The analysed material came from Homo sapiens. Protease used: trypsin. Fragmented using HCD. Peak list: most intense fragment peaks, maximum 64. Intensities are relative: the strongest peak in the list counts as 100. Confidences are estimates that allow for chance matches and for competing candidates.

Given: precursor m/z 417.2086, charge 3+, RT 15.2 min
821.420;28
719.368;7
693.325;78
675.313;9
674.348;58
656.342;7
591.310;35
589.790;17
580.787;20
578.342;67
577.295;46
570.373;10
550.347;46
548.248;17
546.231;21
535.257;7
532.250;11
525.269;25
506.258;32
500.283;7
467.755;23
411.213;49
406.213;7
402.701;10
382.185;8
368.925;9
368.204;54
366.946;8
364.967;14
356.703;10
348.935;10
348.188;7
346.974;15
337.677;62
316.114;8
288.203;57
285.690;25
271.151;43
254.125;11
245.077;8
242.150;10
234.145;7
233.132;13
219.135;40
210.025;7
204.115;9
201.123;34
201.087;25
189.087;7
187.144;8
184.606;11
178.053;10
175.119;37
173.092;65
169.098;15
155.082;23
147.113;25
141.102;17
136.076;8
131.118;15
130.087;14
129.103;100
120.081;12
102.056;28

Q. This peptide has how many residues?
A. Length: 11 residues.

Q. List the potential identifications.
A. AEDIKGTEC[Carbamidomethyl]VK
Reliability: very strong, 99%

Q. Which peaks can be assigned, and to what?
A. y1-18 = 129.10, y6 = 693.33, a2 = 173.09, y7^2 = 411.21, y7 = 821.42, immonium E = 102.06, y1 = 147.11, b2 = 201.09, y9^2 = 525.27, y8^2 = 467.76, y10-18^2 = 580.79, y10^2 = 589.79, y1-17 = 130.09, y7-17^2 = 402.70, y6-18 = 675.31, b3 = 316.11, y4 = 535.26, y3 = 406.21

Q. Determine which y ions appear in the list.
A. y1, y3, y4, y6, y7, y8, y9 and y10.

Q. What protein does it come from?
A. Zinc finger RNA-binding protein (ZFR, Q96KR1), residues 517 to 527.

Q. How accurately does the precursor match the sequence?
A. m/z calculated: 417.2079. Resulting error: +1.6 ppm.